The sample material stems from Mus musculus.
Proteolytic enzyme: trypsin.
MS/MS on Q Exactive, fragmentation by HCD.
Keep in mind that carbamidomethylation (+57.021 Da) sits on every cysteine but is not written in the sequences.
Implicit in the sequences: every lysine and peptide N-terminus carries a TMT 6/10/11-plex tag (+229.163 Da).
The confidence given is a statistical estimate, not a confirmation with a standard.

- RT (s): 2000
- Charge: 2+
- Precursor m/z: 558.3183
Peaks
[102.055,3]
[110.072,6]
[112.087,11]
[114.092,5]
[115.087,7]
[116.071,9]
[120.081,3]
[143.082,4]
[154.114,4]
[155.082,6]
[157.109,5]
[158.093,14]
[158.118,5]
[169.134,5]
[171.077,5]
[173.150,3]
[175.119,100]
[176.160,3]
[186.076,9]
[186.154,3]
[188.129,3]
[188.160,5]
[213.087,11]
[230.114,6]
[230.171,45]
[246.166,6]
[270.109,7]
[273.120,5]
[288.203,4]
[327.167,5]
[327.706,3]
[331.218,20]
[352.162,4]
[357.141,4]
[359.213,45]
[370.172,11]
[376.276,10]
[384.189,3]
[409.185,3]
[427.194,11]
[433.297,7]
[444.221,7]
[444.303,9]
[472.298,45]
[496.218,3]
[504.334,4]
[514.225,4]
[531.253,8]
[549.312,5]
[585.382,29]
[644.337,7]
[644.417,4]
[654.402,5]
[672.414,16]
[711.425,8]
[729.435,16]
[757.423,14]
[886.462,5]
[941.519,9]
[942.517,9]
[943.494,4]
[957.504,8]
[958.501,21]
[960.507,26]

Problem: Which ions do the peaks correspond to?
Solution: 175.119 y1+ | 531.253 y5+ | 644.337 y6+ | 359.213 b1+ | 472.298 b2+ | 585.382 b3+ | 941.519 b7+ | 157.109 y1-H2O+ | 158.093 y1-NH3+ | 514.225 y5-NH3+ | 331.218 a1+ | 444.303 a2+ | 549.312 parent-H2O++ | 213.087 internal DP | 270.109 internal GDP | 357.141 internal GDPS | 102.055 immonium E | 112.087 immonium R-NH3 | 230.171 whole tag | 942.517 b7+ 13C

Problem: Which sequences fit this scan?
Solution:
* EILGDPSR | probable

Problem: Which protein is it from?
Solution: 2-5A-dependent ribonuclease (Rnasel, Q05921), residues 682 to 689.

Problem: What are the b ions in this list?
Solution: b1, b2, b3 and b7.